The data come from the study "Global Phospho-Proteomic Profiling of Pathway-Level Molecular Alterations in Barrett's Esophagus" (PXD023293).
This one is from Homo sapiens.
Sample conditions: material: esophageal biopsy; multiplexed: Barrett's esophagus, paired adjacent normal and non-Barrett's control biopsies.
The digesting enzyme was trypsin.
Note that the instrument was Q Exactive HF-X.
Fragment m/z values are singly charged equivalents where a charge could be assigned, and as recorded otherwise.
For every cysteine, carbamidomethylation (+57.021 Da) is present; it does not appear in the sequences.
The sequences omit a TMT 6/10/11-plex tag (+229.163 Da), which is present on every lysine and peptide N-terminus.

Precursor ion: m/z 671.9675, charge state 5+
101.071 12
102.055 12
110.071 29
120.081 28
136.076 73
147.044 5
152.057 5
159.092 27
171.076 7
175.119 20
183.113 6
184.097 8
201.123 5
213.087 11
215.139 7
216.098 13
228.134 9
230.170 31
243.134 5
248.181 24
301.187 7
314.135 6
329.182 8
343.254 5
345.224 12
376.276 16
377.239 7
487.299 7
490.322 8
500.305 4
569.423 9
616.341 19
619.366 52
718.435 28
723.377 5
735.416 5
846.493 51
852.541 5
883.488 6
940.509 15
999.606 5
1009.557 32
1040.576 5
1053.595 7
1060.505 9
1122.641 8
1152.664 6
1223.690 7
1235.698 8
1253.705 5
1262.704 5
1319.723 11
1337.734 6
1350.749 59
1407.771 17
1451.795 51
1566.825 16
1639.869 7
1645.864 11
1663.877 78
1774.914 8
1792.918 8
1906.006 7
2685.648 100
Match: FLEVQYLTGGLIEPDTPGRVPLDEALQR - secure
Molecular formula: C149[13C]4H244N37[15N]O46
Precursor mass error: -0.5 ppm
Share of listed intensity explained: 66%
Bonds covered: 20 of 27
Protein: Plectin (PLEC, Q15149)
Species: Homo sapiens
Order not fixed by the main ion series: G18-R19, V20-D23, A25-Q27
Annotation: {"175.119": "y1", "487.299": "y4", "616.341": "y5", "1040.576": "y9", "1253.705": "y11", "1350.749": "y12", "1451.795": "y13", "1566.825": "y14", "1663.877": "y15", "1792.918": "y16", "1906.006": "y17", "377.239": "b1", "490.322": "b2", "619.366": "b3", "718.435": "b4", "846.493": "b5", "1009.557": "b6", "1122.641": "b7", "1223.690": "b8", "1337.734": "b10", "1645.864": "y15-H2O", "1774.914": "y16-H2O", "1262.704": "b9-H2O", "1319.723": "b10-H2O", "213.087": "int PD", "215.139": "int LT", "216.098": "int TGG", "228.134": "int VQ", "243.134": "int LE", "314.135": "int PDT", "329.182": "int LTGG", "101.071": "imm(Q)", "102.055": "imm(E)", "120.081": "imm(F)", "136.076": "imm(Y)", "230.170": "cleaved tag"}